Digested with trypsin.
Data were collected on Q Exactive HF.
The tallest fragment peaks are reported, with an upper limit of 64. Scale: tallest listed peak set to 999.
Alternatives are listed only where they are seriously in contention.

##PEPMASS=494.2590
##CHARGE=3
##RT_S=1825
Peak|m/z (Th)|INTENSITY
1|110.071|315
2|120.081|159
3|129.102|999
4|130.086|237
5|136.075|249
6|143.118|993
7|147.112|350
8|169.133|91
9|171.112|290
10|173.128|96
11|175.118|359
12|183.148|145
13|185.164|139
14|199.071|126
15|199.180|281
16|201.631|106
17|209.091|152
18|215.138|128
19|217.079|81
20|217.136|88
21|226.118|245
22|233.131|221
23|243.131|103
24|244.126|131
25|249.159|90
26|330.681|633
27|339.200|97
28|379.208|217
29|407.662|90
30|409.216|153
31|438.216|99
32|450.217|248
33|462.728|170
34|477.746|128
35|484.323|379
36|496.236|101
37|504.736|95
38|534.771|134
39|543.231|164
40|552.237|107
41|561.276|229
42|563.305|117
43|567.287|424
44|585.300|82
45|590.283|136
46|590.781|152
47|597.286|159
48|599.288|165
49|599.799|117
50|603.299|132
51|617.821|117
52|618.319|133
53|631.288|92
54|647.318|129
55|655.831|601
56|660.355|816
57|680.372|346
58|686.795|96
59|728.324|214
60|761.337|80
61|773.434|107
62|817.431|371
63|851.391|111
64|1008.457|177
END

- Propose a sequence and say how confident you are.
  * AVLENHHISASFR (prob. 0.99)

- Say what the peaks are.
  {"y1 +R": 175.118, "y3 +SF": 409.216, "y5 +SA": 567.287, "y6 +I": 680.372, "y7 +H": 817.431, "y8++ +H": 477.746, "y9++ +N": 534.771, "y10++ +E": 599.288, "y11++ +L": 655.831, "b2 +AV": 171.112, "y10-H2O++": 590.283, "y10-NH3++": 590.781, "b6-NH3": 647.318, "a2": 143.118, "imm(H)": 110.071, "imm(F)": 120.081}

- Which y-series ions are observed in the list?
  y1, y3, y5, y6, y7, y8, y9, y10 and y11.